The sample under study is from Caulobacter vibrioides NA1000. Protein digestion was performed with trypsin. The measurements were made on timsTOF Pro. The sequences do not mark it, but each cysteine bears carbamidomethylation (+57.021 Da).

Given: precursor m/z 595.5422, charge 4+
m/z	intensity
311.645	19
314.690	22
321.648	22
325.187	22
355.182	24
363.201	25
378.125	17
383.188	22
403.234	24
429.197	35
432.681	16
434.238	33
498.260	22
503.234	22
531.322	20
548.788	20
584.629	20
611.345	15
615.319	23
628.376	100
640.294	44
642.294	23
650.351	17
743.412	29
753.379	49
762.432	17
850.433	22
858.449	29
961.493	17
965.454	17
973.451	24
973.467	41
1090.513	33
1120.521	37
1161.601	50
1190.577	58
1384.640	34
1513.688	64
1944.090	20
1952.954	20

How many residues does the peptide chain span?
20 residues long.

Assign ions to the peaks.
311.645 -> b6-H2O++, 314.690 -> y5++, 325.187 -> int PNL, 363.201 -> y6-H2O++, 403.234 -> y3, 429.197 -> b4, 498.260 -> b9++, 503.234 -> int PGHPN, 531.322 -> y4, 548.788 -> b10++, 611.345 -> y5-NH3, 628.376 -> y5, 640.294 -> b6, 642.294 -> y10++, 743.412 -> y6, 753.379 -> b7, 973.451 -> y8, 1120.521 -> y9, 1384.640 -> y11, 1513.688 -> y12

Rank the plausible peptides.
HPGHPNLLETYFDDDPKVER
Assignment confidence: 99%
Competing matches: -

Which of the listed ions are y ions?
y3, y4, y5, y6, y8, y9, y10, y11 and y12.

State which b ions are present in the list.
b4, b6, b7, b9 and b10.